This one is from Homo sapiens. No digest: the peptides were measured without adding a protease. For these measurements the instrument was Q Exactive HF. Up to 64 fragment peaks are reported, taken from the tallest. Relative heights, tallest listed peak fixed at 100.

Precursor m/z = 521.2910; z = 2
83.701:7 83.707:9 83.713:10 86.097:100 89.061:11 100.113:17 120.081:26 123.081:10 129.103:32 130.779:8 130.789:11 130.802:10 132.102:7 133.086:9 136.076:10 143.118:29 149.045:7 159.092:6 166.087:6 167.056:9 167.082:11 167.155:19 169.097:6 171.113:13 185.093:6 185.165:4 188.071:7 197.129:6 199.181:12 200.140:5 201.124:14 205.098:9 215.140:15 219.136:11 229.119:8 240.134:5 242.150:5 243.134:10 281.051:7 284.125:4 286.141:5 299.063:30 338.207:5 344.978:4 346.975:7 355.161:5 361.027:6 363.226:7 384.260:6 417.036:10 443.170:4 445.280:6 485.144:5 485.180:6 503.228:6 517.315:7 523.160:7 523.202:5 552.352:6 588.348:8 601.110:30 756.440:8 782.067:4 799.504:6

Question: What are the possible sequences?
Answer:
- AVDPAAAKLW (0.99)

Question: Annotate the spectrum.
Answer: {"205.098": "y1", "517.315": "y4", "588.348": "y5", "756.440": "y7", "171.113": "b2", "286.141": "b3", "143.118": "a2", "240.134": "internal PAA", "284.125": "internal DPA", "355.161": "internal DPAA", "384.260": "internal AAKL", "552.352": "internal PAAAKL", "86.097": "imm L/I", "159.092": "imm W"}

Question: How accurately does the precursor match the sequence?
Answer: The m/z should be 521.2900 in theory, so the error is +1.9 ppm.